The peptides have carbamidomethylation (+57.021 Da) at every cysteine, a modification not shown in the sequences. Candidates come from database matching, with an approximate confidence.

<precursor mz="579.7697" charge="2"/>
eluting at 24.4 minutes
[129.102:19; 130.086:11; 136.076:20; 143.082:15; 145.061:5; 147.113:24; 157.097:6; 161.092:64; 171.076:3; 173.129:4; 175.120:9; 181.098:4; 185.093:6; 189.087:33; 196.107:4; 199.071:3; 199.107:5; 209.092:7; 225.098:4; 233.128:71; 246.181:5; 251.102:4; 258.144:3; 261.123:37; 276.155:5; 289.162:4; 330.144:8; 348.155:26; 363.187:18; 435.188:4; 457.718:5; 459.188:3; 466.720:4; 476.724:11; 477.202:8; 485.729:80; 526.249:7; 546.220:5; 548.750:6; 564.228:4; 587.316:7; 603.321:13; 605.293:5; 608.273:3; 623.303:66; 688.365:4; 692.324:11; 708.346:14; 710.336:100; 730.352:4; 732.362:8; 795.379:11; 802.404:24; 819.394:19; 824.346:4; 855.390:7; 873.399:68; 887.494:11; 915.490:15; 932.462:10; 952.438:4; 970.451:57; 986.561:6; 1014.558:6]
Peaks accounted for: 710.336 [y6]; 485.729 [y8^2]; 233.128 [PY-CO internal]; 873.399 [y7]; 623.303 [y5]; 161.092 [a2]; 970.451 [y8]; 261.123 [PY internal]; 189.087 [b2]; 348.155 [SPY internal]; 147.113 [y1]; 136.076 [immonium Y]; 129.102 [y1-H2O]; 363.187 [y3]; 130.086 [y1-NH3]; 692.324 [y6-H2O]; 476.724 [y8-H2O^2]; 330.144 [SPY-H2O internal]; 855.390 [y7-H2O]; 526.249 [y4]; 157.097 [SP-CO internal]; 185.093 [SP internal]; 605.293 [y5-H2O]; 276.155 [y2]; 251.102 [YS internal]; 435.188 [SPYS internal]; 952.438 [y8-H2O]; 258.144 [a3]; 608.273 [PYSPY internal]; 171.076 [b2-H2O]
Sequence: TSPYSPYSEK
Estimated confidence: confident
Alternatives: none in contention
Modifications: none | Theoretical neutral mass: 1157.5241 Da | Share of listed intensity explained: 75% | Precursor neutral mass: 1157.525 Da | Order not fixed by the main ion series: T1-S2

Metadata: Experimental condition: organism: Metallosphaera javensis and Candidatus Micrarchaeota ARM-1; material: whole cells; treatment: co-culture with symbiont ARM-1. The peptides result from digestion with trypsin. Instrument used: Orbitrap Exploris 480. Fragmentation used: HCD.